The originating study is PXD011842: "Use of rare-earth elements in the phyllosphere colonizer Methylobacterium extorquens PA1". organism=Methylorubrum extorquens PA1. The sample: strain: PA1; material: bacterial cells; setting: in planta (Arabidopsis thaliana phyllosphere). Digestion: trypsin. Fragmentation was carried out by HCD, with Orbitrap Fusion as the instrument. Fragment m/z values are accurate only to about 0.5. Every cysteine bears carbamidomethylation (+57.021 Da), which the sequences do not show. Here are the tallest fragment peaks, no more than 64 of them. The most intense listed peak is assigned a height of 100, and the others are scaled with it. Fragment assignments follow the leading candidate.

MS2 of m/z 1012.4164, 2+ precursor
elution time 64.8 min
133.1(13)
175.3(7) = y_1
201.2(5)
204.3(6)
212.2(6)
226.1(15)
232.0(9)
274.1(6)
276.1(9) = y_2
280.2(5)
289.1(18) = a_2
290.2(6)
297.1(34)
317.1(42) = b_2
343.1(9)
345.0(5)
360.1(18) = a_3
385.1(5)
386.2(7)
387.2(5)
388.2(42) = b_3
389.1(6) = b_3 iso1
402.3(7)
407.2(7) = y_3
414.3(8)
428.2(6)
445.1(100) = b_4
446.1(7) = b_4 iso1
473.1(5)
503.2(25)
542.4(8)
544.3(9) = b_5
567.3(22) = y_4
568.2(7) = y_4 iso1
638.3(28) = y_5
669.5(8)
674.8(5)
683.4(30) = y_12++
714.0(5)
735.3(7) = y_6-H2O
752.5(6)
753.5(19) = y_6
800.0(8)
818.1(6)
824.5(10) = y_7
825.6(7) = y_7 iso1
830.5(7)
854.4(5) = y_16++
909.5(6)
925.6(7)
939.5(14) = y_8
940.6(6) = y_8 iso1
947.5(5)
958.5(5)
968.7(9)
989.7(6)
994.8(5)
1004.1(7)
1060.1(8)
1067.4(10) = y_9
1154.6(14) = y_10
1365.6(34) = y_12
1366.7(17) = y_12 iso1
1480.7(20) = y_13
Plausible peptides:
1) (+43.01)-LCAGVDPNSQDADACMTR [90%]
PTMs: carbamylation on the N-terminus
Chemical formula: C77H126N26O32S3
Share of listed intensity explained: 63%
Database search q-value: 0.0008
From protein: 3',5'-cyclic-nucleotide phosphodiesterase (KEC54_04695, A0A1P8QJZ2)
Protein's organism: Methylorubrum extorquens